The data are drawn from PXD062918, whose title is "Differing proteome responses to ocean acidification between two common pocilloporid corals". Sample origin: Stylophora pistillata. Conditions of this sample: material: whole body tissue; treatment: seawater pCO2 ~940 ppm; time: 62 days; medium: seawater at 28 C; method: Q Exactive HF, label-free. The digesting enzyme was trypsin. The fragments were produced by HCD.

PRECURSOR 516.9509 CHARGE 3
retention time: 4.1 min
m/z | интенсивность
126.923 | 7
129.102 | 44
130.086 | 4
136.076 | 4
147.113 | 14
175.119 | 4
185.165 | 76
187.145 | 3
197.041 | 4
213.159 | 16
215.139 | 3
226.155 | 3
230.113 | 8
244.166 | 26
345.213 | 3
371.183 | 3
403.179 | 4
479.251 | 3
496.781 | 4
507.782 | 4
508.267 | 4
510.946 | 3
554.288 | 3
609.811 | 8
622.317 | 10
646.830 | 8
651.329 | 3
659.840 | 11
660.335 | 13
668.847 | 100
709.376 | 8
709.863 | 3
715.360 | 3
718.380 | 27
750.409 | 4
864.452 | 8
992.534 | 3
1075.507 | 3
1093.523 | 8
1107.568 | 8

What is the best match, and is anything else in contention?
LVTQDKNKYNTPK, high

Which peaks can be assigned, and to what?
y(1) = 147.113, y(2) = 244.166, y(3) = 345.213, y(5) = 622.317, y(6) = 750.409, y(7) = 864.452, y(8) = 992.534, y(8) 2+ = 496.781, y(9) = 1107.568, y(9) 2+ = 554.288, y(11) 2+ = 668.847, y(12) 2+ = 718.380, b(2) = 213.159, y(1)-H2O = 129.102, y(1)-NH3 = 130.086, y(2)-H2O = 226.155, y(10)-NH3 2+ = 609.811, y(11)-H2O 2+ = 659.840, y(11)-NH3 2+ = 660.335, y(12)-H2O 2+ = 709.376, y(12)-NH3 2+ = 709.863, a(2) = 185.165, precursor-H2O 3+ = 510.946, internal-TQ = 230.113, immonium Y = 136.076

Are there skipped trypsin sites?
Count: 2. Location: after K6 and K8.